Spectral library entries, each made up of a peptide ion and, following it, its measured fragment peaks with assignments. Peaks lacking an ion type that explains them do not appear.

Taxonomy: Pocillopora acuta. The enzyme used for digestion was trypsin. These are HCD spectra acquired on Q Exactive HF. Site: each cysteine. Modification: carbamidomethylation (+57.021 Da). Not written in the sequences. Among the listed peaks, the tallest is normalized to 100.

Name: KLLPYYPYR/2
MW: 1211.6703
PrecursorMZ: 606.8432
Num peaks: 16
84.081 56 imm K-NH3
86.097 100 imm L/I
101.108 8 a1
136.076 38 imm Y
175.119 24 y1
224.176 5 b2-H2O
242.186 5 b2
337.259 9 b3-H2O
355.270 10 b3
418.209 6 y3-NH3
429.711 6 y6++
598.299 7 y4
761.363 6 y5
858.414 67 y6
971.498 18 y7
1084.584 8 y8
How sure: firm